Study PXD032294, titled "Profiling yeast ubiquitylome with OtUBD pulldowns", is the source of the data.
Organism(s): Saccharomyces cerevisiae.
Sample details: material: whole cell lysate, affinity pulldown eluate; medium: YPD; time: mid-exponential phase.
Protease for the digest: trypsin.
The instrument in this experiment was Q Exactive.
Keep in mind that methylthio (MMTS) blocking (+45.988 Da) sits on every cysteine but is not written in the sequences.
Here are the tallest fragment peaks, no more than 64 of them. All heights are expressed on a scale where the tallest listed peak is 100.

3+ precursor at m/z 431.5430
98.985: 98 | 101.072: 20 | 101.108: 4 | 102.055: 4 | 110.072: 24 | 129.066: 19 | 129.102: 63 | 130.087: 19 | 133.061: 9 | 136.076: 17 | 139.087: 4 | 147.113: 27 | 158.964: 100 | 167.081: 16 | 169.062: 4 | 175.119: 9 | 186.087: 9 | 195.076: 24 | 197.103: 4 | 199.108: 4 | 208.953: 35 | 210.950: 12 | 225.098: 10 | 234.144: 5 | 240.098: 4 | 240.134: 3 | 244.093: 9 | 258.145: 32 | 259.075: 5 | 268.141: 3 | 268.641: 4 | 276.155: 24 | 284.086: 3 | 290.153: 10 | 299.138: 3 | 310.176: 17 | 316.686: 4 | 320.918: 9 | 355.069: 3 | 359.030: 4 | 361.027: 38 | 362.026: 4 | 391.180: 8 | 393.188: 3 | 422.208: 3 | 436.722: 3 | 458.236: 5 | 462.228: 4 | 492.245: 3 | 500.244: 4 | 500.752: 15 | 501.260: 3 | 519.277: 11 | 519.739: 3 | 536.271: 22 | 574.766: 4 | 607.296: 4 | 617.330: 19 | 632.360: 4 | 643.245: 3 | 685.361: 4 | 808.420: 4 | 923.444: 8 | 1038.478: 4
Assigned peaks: 147.113 is y1+, 276.155 is y2+, 391.180 is y3+, 519.277 is y4+, 632.360 is y5+, 316.686 is y5++, 129.102 is y1-H2O+, 130.087 is y1-NH3+, 258.145 is y2-H2O+, 436.722 is y7-NH3++, 500.752 is y8-NH3++, 259.075 is b2-NH3+, 643.245 is b5-H2O+, 101.072 is a1+, 101.108 is immonium K, 102.055 is immonium E
Rank 1: QM(+15.99)QQELKDEK
Confidence: 0.99
Other possibilities: n/a
Chemical formula: C52H89N15O21S
Theoretical neutral mass: 1291.6078 Da
Error: -0.5 ppm
Explained intensity: 29%
Protein match: Eisosome protein 1 (EIS1, Q05050)
Taxon: Saccharomyces cerevisiae